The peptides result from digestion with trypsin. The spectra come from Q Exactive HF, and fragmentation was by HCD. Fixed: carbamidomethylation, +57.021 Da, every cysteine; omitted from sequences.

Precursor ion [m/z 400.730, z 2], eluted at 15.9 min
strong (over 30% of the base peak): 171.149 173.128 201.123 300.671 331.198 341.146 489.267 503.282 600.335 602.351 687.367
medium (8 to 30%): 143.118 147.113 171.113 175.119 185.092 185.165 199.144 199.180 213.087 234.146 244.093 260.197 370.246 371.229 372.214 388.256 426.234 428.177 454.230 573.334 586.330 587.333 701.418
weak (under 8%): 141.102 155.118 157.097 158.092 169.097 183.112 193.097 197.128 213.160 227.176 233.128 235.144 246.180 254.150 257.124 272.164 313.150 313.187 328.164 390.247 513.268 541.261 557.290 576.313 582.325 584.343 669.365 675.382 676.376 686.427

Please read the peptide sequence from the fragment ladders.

The precursor appears at m/z 400.730 with charge 2+; its neutral mass is 799.445 Da.

The y ladder begins at 19.018 (water plus a proton) and is read from the C-terminus:
y1 147.113: +128.095 = K
y2 260.197: +113.084 = L/I
y3 388.256: +128.059 = Q
y4 503.282: +115.026 = D
y5 600.335: +97.053 = P
y6 687.367: +87.032 = S
From the last y ion up to MH+: 113.09 = L/I

b ladder from the N-terminus, baseline proton = 1.007:
b2 201.123: +200.116 = a gap that may be L/I + S, or T + V (this step gives no order)
b(n) 541.261: +340.138 = an open gap
Step from the final b ion to the whole peptide (MH+ - H2O): 241.18 = a gap that may be K + L/I (this step gives no order)

Spectrum assigned to ISPDQIK (calc. 799.444 Da). The ladders do not distinguish L from I.

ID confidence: 99%
Peak identities: 600.335 = y5, 341.146 = PDQ internal, 173.128 = a2, 300.671 = y5(2+), 687.367 = y6, 201.123 = b2, 503.282 = y4, 147.113 = y1, 454.230 = PDQI internal, 388.256 = y3, 371.229 = y3-NH3, 428.177 = SPDQ internal, 370.246 = y3-H2O, 260.197 = y2, 513.268 = a5, 541.261 = b5, 183.112 = b2-H2O, 582.325 = y5-H2O